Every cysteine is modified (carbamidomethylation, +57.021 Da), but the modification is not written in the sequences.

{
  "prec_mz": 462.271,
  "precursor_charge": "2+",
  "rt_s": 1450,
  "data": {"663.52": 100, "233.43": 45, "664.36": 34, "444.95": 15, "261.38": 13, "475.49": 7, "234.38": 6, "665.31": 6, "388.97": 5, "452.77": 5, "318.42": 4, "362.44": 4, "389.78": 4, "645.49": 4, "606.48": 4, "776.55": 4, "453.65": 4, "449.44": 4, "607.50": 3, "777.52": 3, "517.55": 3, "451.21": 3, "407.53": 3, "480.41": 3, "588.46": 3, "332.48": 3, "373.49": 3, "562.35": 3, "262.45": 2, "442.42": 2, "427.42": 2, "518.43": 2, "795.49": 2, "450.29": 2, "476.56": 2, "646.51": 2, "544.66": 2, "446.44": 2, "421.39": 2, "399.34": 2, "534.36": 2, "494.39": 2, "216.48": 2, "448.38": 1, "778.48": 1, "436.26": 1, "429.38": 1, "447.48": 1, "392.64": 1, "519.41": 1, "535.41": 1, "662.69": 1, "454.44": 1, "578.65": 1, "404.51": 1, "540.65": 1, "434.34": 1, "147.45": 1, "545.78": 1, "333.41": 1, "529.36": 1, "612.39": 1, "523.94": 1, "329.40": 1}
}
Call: FIGMISKK (very strong, 99%)
Mods: none
Formula: C43H74N10O10S
Monoisotopic mass: 922.5310 Da
Backbone bonds with an ion: 5 of 7
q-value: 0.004
From protein: CUGBP Elav-like family member 1 (CELF1, Q92879)
Cleavage: one end was not made by the enzyme
Residues whose order the peaks leave open: S6-K8
Assigned peaks:
| m/z | ion |
|---|---|
| 233.43 | a2 |
| 261.38 | b2 |
| 318.42 | b3 |
| 332.48 | y6^2 |
| 362.44 | y3 |
| 388.97 | y7^2 |
| 449.44 | b4 |
| 475.49 | y4 |
| 476.56 | y4 13C |
| 562.35 | b5 |
| 588.46 | y5-H2O |
| 606.48 | y5 |
| 645.49 | y6-H2O |
| 663.52 | y6 |
| 664.36 | y6 13C |
| 776.55 | y7 |

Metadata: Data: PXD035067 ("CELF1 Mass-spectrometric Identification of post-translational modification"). In terms of species, the sample is from Homo sapiens. Recorded for this sample: strain: MCF-10A; material: cells, GFP-CELF1 immunoprecipitate gel band; genotype: overexpression of GFP-tagged wild-type CELF1; extract: trypsin digest. Protease used: trypsin. For these measurements the instrument was Orbitrap Fusion Lumos and fragmentation was done by CID. Fragment m/z values are accurate only to about 0.5.